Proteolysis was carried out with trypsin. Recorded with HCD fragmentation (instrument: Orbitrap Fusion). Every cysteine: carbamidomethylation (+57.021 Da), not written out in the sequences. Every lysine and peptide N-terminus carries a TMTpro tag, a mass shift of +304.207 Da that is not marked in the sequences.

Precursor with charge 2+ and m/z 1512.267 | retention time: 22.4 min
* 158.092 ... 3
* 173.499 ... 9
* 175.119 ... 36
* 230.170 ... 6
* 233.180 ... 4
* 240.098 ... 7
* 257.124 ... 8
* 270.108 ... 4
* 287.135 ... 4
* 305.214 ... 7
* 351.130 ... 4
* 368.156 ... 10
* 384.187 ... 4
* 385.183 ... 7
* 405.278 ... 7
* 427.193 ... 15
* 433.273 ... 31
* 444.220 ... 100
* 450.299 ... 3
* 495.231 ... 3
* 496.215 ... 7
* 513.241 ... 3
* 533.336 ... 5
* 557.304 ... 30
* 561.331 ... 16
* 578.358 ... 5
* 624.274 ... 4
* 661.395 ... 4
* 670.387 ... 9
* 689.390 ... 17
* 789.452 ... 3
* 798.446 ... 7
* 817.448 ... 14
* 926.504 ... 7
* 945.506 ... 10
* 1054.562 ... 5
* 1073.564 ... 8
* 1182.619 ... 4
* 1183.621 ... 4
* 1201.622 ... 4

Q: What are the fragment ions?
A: 175.119 (y1) | 444.220 (y4) | 557.304 (y5) | 670.387 (y6) | 798.446 (y7) | 926.504 (y8) | 1054.562 (y9) | 1182.619 (y10) | 433.273 (b1) | 561.331 (b2) | 689.390 (b3) | 817.448 (b4) | 945.506 (b5) | 1073.564 (b6) | 1201.622 (b7) | 158.092 (y1-NH3) | 427.193 (y4-NH3) | 1183.621 (b7-H2O) | 405.278 (a1) | 533.336 (a2) | 661.395 (a3) | 789.452 (a4) | 257.124 (int(QQ)) | 270.108 (int(PGD)) | 385.183 (int(QQQ)) | 513.241 (int(QQQQ)) | 305.214 (intact tag)

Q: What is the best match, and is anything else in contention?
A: QQQQQQQQQQQQQQQQILPGDR [0.99]

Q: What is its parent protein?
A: Misshapen-like kinase 1 (Mink1, F1LP90), residues 481 to 502.

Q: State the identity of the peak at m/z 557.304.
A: m/z 557.304 is y5: the last 5 residues (LPGDR), charge 1+.